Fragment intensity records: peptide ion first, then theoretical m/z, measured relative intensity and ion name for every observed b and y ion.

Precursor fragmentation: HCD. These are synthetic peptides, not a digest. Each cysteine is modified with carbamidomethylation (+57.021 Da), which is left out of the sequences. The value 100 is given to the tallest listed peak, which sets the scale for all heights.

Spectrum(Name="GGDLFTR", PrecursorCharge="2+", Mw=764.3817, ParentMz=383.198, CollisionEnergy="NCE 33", peaks=[(423.235,100,"y3"),(536.319,39,"y4"),(175.119,37,"y1"),(276.167,36,"y2"),(230.077,30,"b3"),(115.050,20,"b2"),(651.346,16,"y5"),(268.663,1,"y4^2"),(708.367,1,"y6"),(343.161,1,"b4")])

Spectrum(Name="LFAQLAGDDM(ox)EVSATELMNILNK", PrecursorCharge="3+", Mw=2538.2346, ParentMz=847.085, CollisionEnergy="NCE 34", peaks=[(261.156,100,"y2"),(261.160,100,"b2"),(374.240,51,"y3"),(147.113,38,"y1"),(460.255,33,"b4"),(1233.651,26,"y11"),(601.367,26,"y5"),(332.197,23,"b3"),(1075.582,23,"y9"),(573.340,21,"b5"),(644.377,21,"b6"),(732.407,19,"y6"),(931.452,18,"b9"),(845.491,17,"y7"),(974.534,16,"y8"),(487.324,14,"y4"),(1207.530,10,"b11"),(816.425,10,"b8"),(244.166,7,"y4^2")])

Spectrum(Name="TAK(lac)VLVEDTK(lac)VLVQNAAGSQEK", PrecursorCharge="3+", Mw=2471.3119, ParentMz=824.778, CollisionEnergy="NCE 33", peaks=[(373.208,100,"b3"),(804.385,96,"y8"),(1031.512,93,"y10"),(1144.596,90,"y11"),(932.443,88,"y9"),(548.267,78,"y5"),(619.305,64,"y6"),(472.277,61,"b4"),(684.429,52,"b6"),(690.342,51,"y7"),(585.361,48,"b5"),(1243.664,44,"y12"),(491.246,31,"y4"),(1029.546,29,"b9"),(813.472,21,"b7"),(147.113,17,"y1"),(1229.662,16,"b10"),(276.155,15,"y2"),(615.335,14,"b10^2"),(404.214,10,"y3"),(928.499,10,"b8"),(516.259,9,"y10^2"),(1328.731,9,"b11"),(173.092,8,"b2"),(1443.780,6,"y13"),(466.725,4,"y9^2")])

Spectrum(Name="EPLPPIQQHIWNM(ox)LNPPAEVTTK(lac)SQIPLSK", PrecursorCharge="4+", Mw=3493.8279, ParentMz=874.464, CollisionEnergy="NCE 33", peaks=[(444.282,100,"y4"),(772.456,29,"y7"),(234.145,23,"y2"),(1174.668,15,"y10"),(972.572,14,"y8"),(834.464,13,"y15^2"),(914.464,12,"b15^2"),(1073.620,12,"y9"),(557.366,11,"y5"),(1111.557,8,"b19^2"),(147.113,7,"y1"),(1827.921,6,"b15"),(685.424,5,"y6"),(347.229,4,"y3"),(227.103,4,"b2"),(537.314,3,"y9^2"),(1424.737,3,"y24^2"),(1273.736,3,"y11"),(857.443,3,"b14^2"),(340.187,3,"b3"),(1153.636,3,"b10"),(800.901,3,"b13^2"),(727.383,3,"b12^2"),(1667.921,3,"y15"),(1570.869,2,"y14"),(437.239,2,"b4"),(486.790,2,"y8^2"),(1161.091,2,"b20^2"),(1402.779,2,"y12"),(1339.716,2,"b11"),(903.493,1,"b8"),(962.991,1,"b16^2"),(719.380,1,"y19^3"),(1713.878,1,"b14"),(587.838,1,"y10^2"),(1453.759,1,"b12"),(1040.552,1,"b9"),(907.474,1,"y23^3"),(647.376,1,"b6")])